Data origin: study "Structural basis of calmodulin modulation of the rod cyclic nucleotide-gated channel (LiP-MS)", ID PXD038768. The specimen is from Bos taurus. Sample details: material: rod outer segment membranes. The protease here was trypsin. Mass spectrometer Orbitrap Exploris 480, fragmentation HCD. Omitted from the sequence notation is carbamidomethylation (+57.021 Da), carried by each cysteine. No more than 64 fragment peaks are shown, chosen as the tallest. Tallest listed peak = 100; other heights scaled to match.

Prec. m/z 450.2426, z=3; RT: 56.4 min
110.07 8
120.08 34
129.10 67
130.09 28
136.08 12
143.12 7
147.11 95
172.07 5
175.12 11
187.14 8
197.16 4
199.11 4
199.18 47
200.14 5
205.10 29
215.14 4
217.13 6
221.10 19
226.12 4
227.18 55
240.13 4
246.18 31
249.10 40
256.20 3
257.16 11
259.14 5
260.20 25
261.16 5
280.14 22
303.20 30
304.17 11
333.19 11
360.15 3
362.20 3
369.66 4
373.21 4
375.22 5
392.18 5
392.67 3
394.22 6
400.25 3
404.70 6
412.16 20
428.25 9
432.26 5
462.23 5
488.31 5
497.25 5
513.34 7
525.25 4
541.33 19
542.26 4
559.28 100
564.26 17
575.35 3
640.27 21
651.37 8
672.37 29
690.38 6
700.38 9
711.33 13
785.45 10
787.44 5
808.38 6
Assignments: immonium F at 120.08; y(1)-H2O at 129.10; y(1)-NH3 at 130.09; y(1) at 147.11; y(2) at 261.16; int PFN[Deamidated] at 360.15; y(3) at 362.20; a(4) at 400.25; y(7) 2+ at 404.70; b(4) at 428.25; a(5) at 513.34; b(5) at 541.33; y(5) at 564.26; y(6) at 711.33; b(7) at 785.45; y(7) at 808.38
Rank 1: KVAEIPFN[Deamidated]STNK
Estimated probability: 95%
Elemental formula: C60H97N15O20
Intensity explained: 32%
Backbone bonds with an ion: 7 of 11
Neutral mass: 1347.706 Da
Order not fixed by the main ion series: K1-E4, N8-S9